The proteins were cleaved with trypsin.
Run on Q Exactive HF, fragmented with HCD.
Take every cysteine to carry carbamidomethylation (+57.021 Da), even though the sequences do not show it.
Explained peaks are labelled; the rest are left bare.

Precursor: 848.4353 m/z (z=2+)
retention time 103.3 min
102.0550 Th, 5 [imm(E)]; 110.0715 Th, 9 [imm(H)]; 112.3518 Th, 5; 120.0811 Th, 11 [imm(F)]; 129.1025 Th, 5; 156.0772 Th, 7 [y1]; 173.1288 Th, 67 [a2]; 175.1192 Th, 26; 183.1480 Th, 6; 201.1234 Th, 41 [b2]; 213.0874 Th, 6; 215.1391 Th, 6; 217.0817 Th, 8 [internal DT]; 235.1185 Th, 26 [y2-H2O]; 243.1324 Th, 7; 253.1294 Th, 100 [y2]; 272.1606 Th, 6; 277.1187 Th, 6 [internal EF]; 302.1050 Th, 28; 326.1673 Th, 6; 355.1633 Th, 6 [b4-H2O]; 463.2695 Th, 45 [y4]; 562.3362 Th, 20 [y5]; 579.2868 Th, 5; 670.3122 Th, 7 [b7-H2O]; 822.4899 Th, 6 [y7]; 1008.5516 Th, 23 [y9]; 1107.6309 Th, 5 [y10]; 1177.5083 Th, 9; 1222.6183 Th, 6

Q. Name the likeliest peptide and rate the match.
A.
- SIGDTDVGEFIVPIPH (99%)

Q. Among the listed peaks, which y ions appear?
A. y1, y2, y4, y5, y7, y9 and y10.

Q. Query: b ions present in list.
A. b2.

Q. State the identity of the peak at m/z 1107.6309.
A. The annotation at m/z 1107.6309 is y10, which stands for the last 10 residues (VGEFIVPIPH), charge 1+.

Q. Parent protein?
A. Probable protein phosphatase 2C 5 (At1g09160, O80492), residues 216 to 231.